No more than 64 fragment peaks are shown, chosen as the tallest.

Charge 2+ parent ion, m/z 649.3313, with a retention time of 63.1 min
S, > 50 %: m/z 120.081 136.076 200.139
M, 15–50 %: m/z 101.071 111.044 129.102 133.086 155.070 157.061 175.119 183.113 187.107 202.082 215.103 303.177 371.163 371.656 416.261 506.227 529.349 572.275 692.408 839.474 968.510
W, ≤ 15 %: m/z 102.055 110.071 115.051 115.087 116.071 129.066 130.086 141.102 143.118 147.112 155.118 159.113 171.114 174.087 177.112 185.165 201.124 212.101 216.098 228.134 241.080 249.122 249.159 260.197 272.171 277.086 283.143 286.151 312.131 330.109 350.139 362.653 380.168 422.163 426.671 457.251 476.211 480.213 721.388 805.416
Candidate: NSQEFYLLQR (near certain, 99%)
Modified residues: none; Formula: C58H88N16O18; Precursor error: +1.4 ppm; Share of listed intensity explained: 39%; Bond coverage: 8 of 9; Protein: UvrABC system protein C (uvrC, A0A0B6A7X9); Position in protein: 502-511; Measured neutral mass: 1296.648 Da; Order not shown by the fragments: N1-S2
Ions assigned:
101.071,imm Q
102.055,imm E
120.081,imm F
136.076,imm Y
174.087,a2
175.119,y1
202.082,b2
286.151,y2-NH3
303.177,y2
312.131,b3-H2O
416.261,y3
529.349,y4
692.408,y5
839.474,y6
968.510,y7

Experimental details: organism=Priestia megaterium NBRC 15308 = ATCC 14581. Recorded for this sample: strain: NBRC 15308 (ATCC 14581). The enzyme used for digestion was trypsin. MS instrument: Q Exactive.